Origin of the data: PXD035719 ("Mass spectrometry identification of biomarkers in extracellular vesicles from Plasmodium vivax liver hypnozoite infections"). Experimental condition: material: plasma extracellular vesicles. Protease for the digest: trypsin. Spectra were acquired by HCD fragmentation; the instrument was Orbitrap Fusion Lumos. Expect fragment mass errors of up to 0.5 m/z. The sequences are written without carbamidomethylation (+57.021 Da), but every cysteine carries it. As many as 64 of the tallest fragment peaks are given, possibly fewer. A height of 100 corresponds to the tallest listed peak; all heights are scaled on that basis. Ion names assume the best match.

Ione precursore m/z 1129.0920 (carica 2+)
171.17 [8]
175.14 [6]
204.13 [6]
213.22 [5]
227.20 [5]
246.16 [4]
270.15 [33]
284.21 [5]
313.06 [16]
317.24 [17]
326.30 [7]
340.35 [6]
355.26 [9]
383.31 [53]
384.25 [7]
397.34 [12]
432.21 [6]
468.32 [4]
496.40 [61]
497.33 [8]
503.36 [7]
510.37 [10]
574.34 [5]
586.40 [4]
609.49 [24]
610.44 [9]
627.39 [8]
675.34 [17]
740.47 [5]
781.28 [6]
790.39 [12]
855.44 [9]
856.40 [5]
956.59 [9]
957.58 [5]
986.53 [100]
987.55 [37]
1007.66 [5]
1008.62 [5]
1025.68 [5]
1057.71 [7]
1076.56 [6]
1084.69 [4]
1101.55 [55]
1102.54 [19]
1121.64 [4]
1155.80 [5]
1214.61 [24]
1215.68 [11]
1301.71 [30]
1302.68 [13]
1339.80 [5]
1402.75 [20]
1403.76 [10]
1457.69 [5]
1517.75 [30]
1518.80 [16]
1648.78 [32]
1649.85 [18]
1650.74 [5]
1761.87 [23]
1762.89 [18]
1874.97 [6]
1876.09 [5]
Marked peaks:
* 175.14 = y1 +R
* 246.16 = y2 +A
* 317.24 = y3 +A
* 432.21 = y4 +D
* 503.36 = y5 +A
* 574.34 = y6 +A
* 675.34 = y7 +T
* 790.39 = y8 +D
* 986.53 = y10 +PV
* 1101.55 = y11 +D
* 1214.61 = y12 +L
* 1301.71 = y13 +S
* 1402.75 = y14 +T
* 1517.75 = y15 +D
* 1648.78 = y16 +M
* 1761.87 = y17 +I
* 1874.97 = y18 +I
* 171.17 = b2 +AV
* 270.15 = b3 +V
* 383.31 = b4 +I
* 496.40 = b5 +I
* 609.49 = b6 +I
* 740.47 = b7 +M
* 855.44 = b8 +D
* 956.59 = b9 +T
* 1025.68 = b10-18
* 355.26 = a4
* 468.32 = a5
* 384.25 = b4 iso1
* 497.33 = b5 iso1
* 610.44 = b6 iso1
* 856.40 = b8 iso1
* 957.58 = b9 iso1
* 987.55 = y10 iso1
* 1102.54 = y11 iso1
* 1215.68 = y12 iso1
* 1302.68 = y13 iso1
* 1403.76 = y14 iso1
* 1518.80 = y15 iso1
* 1649.85 = y16 iso1
* 1762.89 = y17 iso1
* 1876.09 = y18 iso1
Potential peptides:
1) AVVIIIMDTSLDPVDTAADAAR, almost certain
Mods: none | Chemical formula: C97H165N25O34S | Monoisotopic mass: 2256.1671 Da | Precursor mass error: +1.0 ppm | Explained intensity: 85% | Bond coverage: 19 of 21 | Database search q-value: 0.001 | Neutral mass: 2256.169 Da